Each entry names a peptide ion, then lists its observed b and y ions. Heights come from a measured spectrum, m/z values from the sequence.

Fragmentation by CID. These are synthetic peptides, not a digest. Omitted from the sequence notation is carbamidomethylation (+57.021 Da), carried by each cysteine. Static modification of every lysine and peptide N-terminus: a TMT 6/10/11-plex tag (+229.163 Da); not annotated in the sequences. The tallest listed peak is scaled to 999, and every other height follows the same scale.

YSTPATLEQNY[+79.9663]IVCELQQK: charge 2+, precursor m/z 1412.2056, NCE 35
393.234  50 (b1)
480.266  220 (b2)
504.334  200 (y2)
581.313  719 (b3)
632.393  240 (y3)
678.366  30 (b4)
745.477  410 (y4)
749.403  270 (b5)
802.391  40 (y10^2)
850.451  340 (b6)
874.520  230 (y5)
930.942  10 (y12^2)
963.535  410 (b7)
987.484  40 (y13^2)
1034.550  999 (y6)
1038.008  120 (y14^2)
1073.526  120 (y15^2)
1092.578  649 (b8)
1122.053  200 (y16^2)
1133.619  679 (y7)
1172.577  160 (y17^2)
1216.093  90 (y18^2)
1220.636  310 (b9)
1246.703  549 (y8)
1334.679  380 (b10)
1489.732  210 (y9)
1577.709  230 (b11)
1603.775  290 (y10)
1690.793  220 (b12)
1731.834  60 (y11)
1789.861  240 (b13)
1860.876  150 (y12)
1949.892  60 (b14)
1973.960  190 (y13)

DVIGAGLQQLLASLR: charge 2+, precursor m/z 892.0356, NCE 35
345.197  609 (b1)
375.235  30 (y3)
444.266  500 (b2)
446.272  80 (y4)
557.350  420 (b3)
559.356  90 (y5)
613.864  10 (y12^2)
614.371  320 (b4)
672.440  80 (y6)
685.408  300 (b5)
742.430  260 (b6)
800.499  120 (y7)
855.514  230 (b7)
928.557  170 (y8)
983.572  180 (b8)
1041.641  110 (y9)
1098.663  430 (y10)
1111.631  140 (b9)
1169.700  250 (y11)
1224.715  140 (b10)
1226.722  999 (y12)
1337.799  100 (b11)
1339.806  460 (y13)
1408.836  70 (b12)
1438.874  270 (y14)
1495.868  30 (b13)
1608.952  50 (b14)

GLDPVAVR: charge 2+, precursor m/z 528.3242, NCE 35
175.119  30 (y1)
328.690  10 (y6^2)
400.276  20 (b2)
515.303  999 (b3)
541.346  949 (y5)
612.355  10 (b4)
711.424  30 (b5)
782.461  50 (b6)
881.529  40 (b7)

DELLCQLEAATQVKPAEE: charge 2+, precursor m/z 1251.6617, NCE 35
445.193  10 (y4)
474.240  60 (b2)
587.324  80 (b3)
700.408  100 (b4)
701.375  30 (y11^2)
757.917  30 (y12^2)
802.451  180 (y5)
860.439  60 (b5)
901.519  70 (y6)
958.503  10 (y15^2)
988.497  150 (b6)
1029.578  999 (y7)
1078.095  10 (b15^2)
1101.581  140 (b7)
1113.614  40 (b16^2)
1130.625  130 (y8)
1178.135  190 (b17^2)
1201.663  90 (y9)
1230.624  110 (b8)
1272.700  90 (y10)
1301.661  160 (b9)
1372.698  150 (b10)
1401.742  80 (y11)
1473.746  50 (b11)
1514.826  50 (y12)
1601.804  50 (b12)
1642.885  20 (y13)
1700.873  110 (b13)
1802.916  40 (y14)
1916.000  20 (y15)

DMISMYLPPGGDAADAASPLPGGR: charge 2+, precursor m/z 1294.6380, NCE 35
386.215  10 (y4)
476.238  40 (b2)
589.322  80 (b3)
596.352  40 (y6)
627.807  20 (y14^2)
676.354  90 (b4)
683.383  30 (y7)
754.421  20 (y8)
807.394  190 (b5)
809.913  20 (y18^2)
825.458  310 (y9)
940.485  30 (y10)
970.458  639 (b6)
1011.522  20 (y11)
1057.023  30 (y22^2)
1082.559  260 (y12)
1083.542  989 (b7)
1122.543  40 (y23^2)
1180.594  50 (b8)
1197.586  10 (y13)
1254.607  80 (y14)
1277.647  50 (b9)
1311.629  180 (y15)
1408.682  120 (y16)
1505.734  999 (y17)
1506.717  579 (b12)
1618.818  120 (y18)
1763.818  70 (b15)
1781.882  60 (y19)
1905.892  10 (b17)
1912.922  20 (y20)
1992.924  20 (b18)
1999.954  30 (y21)

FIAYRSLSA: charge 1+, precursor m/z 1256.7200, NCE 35
377.203  285 (y4)
490.323  692 (b2)
533.304  132 (y5)
561.360  999 (b3)
696.367  307 (y6)
724.423  746 (b4)
767.405  110 (y7)
880.489  823 (y8)
967.556  198 (b6)
1080.640  209 (b7)
1167.672  582 (b8)

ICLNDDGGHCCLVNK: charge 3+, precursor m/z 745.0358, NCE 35
343.254  150 (b1)
376.276  816 (y1)
431.755  33 (y5^2)
490.319  999 (y2)
503.285  100 (b2)
511.770  83 (y6^2)
580.299  383 (y7^2)
589.387  866 (y3)
606.287  599 (b9^2)
608.810  83 (y8^2)
616.369  150 (b3)
637.321  782 (y9^2)
686.303  899 (b10^2)
694.834  733 (y10^2)
702.471  500 (y4)
730.412  216 (b4)
752.348  83 (y11^2)
766.318  516 (b11^2)
809.369  466 (y12^2)
822.860  982 (b12^2)
845.439  866 (b5)
862.502  682 (y5)
865.911  300 (y13^2)
872.394  932 (b13^2)
929.416  666 (b14^2)
945.927  233 (y14^2)
960.466  966 (b6)
1017.487  117 (b7)
1022.532  583 (y6)
1074.509  350 (b8)
1159.591  50 (y7)
1211.568  117 (b9)
1216.613  17 (y8)
1371.598  33 (b10)